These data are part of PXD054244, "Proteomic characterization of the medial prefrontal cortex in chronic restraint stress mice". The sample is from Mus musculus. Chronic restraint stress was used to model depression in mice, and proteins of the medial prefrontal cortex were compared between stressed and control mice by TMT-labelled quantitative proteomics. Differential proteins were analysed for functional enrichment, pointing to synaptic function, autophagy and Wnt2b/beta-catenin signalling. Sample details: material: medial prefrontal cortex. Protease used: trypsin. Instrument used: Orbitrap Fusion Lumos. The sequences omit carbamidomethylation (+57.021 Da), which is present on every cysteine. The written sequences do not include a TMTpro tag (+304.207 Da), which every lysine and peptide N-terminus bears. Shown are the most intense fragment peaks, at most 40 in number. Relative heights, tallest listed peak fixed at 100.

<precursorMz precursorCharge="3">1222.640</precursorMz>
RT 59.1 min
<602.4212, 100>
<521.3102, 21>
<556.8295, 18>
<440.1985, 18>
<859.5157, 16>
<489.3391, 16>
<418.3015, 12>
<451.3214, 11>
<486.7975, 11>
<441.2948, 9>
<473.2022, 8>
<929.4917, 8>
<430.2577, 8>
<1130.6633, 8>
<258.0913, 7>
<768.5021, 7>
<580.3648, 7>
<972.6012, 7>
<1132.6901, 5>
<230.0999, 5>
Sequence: LALPCLSAVAGALPPDYMESNYVSMMEK (very likely, 90%)
Formula: C150[13C]14H263N33[15N]4O48S4; Theoretical neutral mass: 3664.8510 Da; Bond coverage: 9 of 27; From protein: Ryanodine receptor 2 (Ryr2, E9Q401); Taxon: Mus musculus; Observed mass: 3664.898 Da; Order not fixed by the main ion series: P4-C5, S7-A8, V9-V23, S24-M26
Assignments:
<602.4212, 100> = b3
<521.3102, 21> = n/a
<556.8295, 18> = n/a
<440.1985, 18> = n/a
<859.5157, 16> = b5
<489.3391, 16> = b2
<418.3015, 12> = b1
<451.3214, 11> = y1
<486.7975, 11> = n/a
<441.2948, 9> = n/a
<473.2022, 8> = n/a
<929.4917, 8> = y5
<430.2577, 8> = n/a
<1130.6633, 8> = b8
<258.0913, 7> = internal PC
<768.5021, 7> = n/a
<580.3648, 7> = y2
<972.6012, 7> = b6
<1132.6901, 5> = n/a
<230.0999, 5> = n/a